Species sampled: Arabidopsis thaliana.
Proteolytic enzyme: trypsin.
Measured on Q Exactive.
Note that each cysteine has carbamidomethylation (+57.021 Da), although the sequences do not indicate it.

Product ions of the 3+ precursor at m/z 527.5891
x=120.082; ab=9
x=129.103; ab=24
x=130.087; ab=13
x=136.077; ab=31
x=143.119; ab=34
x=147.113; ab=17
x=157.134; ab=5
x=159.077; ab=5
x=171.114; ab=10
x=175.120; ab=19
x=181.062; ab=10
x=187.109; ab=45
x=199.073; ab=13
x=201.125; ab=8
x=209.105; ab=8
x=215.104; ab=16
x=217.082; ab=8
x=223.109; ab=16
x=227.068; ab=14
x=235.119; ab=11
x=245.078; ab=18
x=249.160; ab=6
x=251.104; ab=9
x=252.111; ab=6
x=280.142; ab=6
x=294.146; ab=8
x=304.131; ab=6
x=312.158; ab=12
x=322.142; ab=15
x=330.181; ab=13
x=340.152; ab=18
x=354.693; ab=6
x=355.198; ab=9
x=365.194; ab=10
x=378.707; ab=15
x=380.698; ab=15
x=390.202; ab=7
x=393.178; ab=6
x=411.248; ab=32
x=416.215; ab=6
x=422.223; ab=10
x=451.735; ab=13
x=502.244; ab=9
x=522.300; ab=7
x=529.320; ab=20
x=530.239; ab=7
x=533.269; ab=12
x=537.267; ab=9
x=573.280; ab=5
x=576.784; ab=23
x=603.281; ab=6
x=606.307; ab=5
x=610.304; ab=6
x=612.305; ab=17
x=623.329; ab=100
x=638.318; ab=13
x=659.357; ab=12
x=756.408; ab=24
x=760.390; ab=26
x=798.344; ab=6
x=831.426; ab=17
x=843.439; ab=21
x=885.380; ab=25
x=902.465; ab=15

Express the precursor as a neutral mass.
Neutral mass = 3 × (m/z − 1.00728) = 1579.745 Da.

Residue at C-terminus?
Arginine (R).

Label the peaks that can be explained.
- immonium Y, 136.077
- int(AS), 159.077
- y1, 175.120
- int(AH), 209.105
- a2, 217.082
- int(SY-CO), 223.109
- b2-H2O, 227.068
- int(HP), 235.119
- b2, 245.078
- int(SY), 251.104
- int(AAH), 280.142
- int(ASY-H2O), 304.131
- int(ASY), 322.142
- b3-H2O, 340.152
- y6 2+, 380.698
- int(ASYA), 393.178
- y3, 411.248
- y7 2+, 416.215
- y8 2+, 451.735
- y9 2+, 533.269
- y10 2+, 576.784
- y5-NH3, 606.307
- y11 2+, 612.305
- y5, 623.329
- y6, 760.390
- y7, 831.426
- y8, 902.465

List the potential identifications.
EDLASYAAHPDHVR, 99%

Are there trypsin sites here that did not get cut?
Missed sites: 0.

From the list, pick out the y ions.
y1, y3, y5, y6, y7, y8, y9, y10 and y11.